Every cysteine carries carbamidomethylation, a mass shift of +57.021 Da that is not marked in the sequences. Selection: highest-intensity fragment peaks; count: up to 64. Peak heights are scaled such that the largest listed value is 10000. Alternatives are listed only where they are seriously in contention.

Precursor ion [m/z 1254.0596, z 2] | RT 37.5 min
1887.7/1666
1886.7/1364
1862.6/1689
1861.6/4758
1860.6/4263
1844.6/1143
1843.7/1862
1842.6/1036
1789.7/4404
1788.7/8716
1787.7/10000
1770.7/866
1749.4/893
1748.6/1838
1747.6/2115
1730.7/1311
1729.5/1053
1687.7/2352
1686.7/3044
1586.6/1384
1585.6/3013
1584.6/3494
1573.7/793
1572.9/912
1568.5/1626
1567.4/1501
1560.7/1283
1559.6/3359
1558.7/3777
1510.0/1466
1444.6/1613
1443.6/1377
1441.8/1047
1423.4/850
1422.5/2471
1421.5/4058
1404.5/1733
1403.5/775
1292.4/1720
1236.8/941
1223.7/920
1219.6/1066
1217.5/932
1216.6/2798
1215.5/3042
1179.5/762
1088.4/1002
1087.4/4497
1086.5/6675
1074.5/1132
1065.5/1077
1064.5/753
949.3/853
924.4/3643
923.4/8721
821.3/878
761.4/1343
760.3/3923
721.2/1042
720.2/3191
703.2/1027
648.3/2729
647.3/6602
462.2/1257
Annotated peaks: y(4) at 462.2, y(6) +GQ at 647.3, y(7) +I at 760.3, y(8) +Y at 923.4, y(9) +Y at 1086.5, y(10) +E at 1215.5, y(12) +DL at 1443.6, y(13) +D at 1558.7, y(14) +Q at 1686.7, y(15) +T at 1787.7, y(16) +V at 1886.7, y(18)++ +FN at 1074.5, b(6) at 720.2, b(7) +T at 821.3, b(8) +Q at 949.3, b(9) +D at 1064.5, b(10) +D at 1179.5, b(11) +L at 1292.4, b(12) +E at 1421.5, b(13) +Y at 1584.6, b(14) +Y at 1747.6, b(15) +I at 1860.6, y(15)-NH3 at 1770.7, y(18)-H2O++ at 1065.5, b(6)-NH3 at 703.2, b(12)-H2O at 1403.5, b(12)-NH3 at 1404.5, b(14)-H2O at 1729.5, b(14)-NH3 at 1730.7, b(15)-H2O at 1842.6, b(15)-NH3 at 1843.7, y(6) iso1 at 648.3, b(6) iso1 at 721.2, y(7) iso1 at 761.4, y(8) iso1 at 924.4, y(9) iso1 at 1087.4, y(10) iso1 at 1216.6, b(12) iso1 at 1422.5, y(13) iso1 at 1559.6, b(13) iso1 at 1585.6, y(14) iso1 at 1687.7, b(14) iso1 at 1748.6, y(15) iso1 at 1788.7, b(15)-NH3 iso1 at 1844.6, b(15) iso1 at 1861.6, y(16) iso1 at 1887.7
Putative peptide: DEDFNVTQDDLEYYIGQSVEK
Estimated confidence: 99%
Lower-ranked matches: nothing close
Modified residues: none; Elemental formula: C109H159N25O43; Calculated monoisotopic mass: 2506.1024 Da; Error: +0.9 ppm; Cleavages seen: 13 of 20; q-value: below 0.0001; Precursor neutral mass: 2506.105 Da

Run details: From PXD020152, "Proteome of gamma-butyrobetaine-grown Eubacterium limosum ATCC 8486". The sample comes from Eubacterium limosum. Recorded for this sample: strain: ATCC 8486; genome: CP019962.1; material: cells; treatment: gamma-butyrobetaine as growth substrate; dose: 50 mM; medium: defined anaerobic low salt medium. Cleaved with trypsin. Acquisition instrument: Orbitrap Fusion. Fragments were measured at unit resolution, so match them within 0.5 m/z.